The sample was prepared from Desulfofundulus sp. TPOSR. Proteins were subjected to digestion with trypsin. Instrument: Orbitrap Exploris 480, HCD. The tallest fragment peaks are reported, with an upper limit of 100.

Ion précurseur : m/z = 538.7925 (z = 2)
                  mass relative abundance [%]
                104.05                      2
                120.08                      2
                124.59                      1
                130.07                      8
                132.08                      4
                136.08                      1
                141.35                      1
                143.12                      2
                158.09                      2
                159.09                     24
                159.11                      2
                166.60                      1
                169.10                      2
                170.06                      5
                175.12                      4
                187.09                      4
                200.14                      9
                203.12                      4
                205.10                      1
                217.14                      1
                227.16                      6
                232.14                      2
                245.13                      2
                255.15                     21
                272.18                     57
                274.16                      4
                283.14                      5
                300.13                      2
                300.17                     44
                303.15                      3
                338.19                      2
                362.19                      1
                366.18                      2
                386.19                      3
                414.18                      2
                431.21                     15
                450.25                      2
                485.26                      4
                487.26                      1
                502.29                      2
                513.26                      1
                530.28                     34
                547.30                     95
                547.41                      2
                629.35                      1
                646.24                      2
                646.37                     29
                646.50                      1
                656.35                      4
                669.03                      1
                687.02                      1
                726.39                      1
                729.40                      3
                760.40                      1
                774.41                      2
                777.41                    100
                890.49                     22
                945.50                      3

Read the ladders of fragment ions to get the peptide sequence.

Precursor m/z = 538.7925, charge = 2+, neutral mass = 1075.570 Da.

Stepping through the y ions from the C-terminus, beginning from water plus a proton (19.018):
y1 175.12: +156.10 = R
y2 232.14: +57.02 = G
y4 450.25: +218.11 = possibly A + F (order not shown)
y5 547.30: +97.05 = P
y6 646.37: +99.07 = V
y7 777.41: +131.04 = M
y8 890.49: +113.08 = L/I
Delta (MH+ - last y): 186.09 = W

b series, N-terminal residue first, counted from a proton (1.007):
b2 300.17: +299.16 = possibly L/I + W (order not shown)
b3 431.21: +131.04 = M
b4 530.28: +99.07 = V

These singly charged ions give only part of the sequence: WLMVP{218.11}GR. Any L could be I.

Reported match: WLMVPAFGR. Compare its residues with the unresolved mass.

AF accounts for the 218.11 gap (calc. 218.106).
Whole peptide: calculated 1075.564 Da, measured 1075.570.

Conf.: 0.99
Marked peaks: [(175.12, "y1"), (232.14, "y2"), (450.25, "y4"), (547.30, "y5"), (274.16, "y5++"), (646.37, "y6"), (777.41, "y7"), (890.49, "y8"), (300.17, "b2"), (431.21, "b3"), (530.28, "b4"), (158.09, "y1-NH3"), (362.19, "y3-NH3"), (629.35, "y6-NH3"), (272.18, "a2"), (169.10, "int. PA"), (205.10, "int. FG"), (217.14, "int. LM-CO"), (245.13, "int. LM"), (104.05, "immonium M"), (120.08, "immonium F"), (159.09, "immonium W")]